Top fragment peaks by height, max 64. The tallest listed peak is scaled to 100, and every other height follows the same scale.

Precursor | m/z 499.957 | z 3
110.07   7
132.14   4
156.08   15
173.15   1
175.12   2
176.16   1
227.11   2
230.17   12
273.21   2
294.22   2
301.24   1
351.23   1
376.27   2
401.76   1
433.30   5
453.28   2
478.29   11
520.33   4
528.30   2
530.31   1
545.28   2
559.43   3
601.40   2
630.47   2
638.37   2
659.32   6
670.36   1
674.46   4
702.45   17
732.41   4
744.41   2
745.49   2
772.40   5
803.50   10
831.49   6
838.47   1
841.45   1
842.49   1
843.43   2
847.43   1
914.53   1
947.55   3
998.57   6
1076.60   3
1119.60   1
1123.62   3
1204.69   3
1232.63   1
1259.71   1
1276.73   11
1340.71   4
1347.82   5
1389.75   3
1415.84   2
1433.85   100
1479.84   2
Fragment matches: 376.27 (y1 +K[TMT6plex]), 433.30 (y2 +G), 520.33 (y3 +S), 294.22 (b1++ +[TMT6plex]-K[TMT6plex]), 702.45 (b2 +D), 831.49 (b3 +E), 732.41 (y5-CH4SO), 847.43 (y6-CH4SO), 914.53 (b4-CH4SO), 559.43 (a1), 674.46 (a2), 803.50 (a3), 230.17 (whole tag)
ID: [TMT6plex]-K[TMT6plex]DEM[Oxidation]SGK[TMT6plex]
Probability correct: 99%
Modifications: a TMT 6/10/11-plex tag on the N-terminus, a TMT 6/10/11-plex tag on K1, oxidation on M4 and a TMT 6/10/11-plex tag on K7
Formula: C55[13C]12H115N12[15N]3O20S
Theoretical neutral mass: 1496.8477 Da
Explained intensity: 23%
Cleavages seen: 6 of 6
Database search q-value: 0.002
From protein: PurE domain-containing protein (NEMVEDRAFT_v1g142804, A7T273)
Position in protein: 43-49

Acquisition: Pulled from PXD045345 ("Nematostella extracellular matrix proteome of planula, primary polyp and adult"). Taxon: Nematostella vectensis. Conditions of this sample: material: decellularized mesoglea (extracellular matrix). The proteins had been digested by trypsin. Measurements were performed with Q Exactive as the instrument.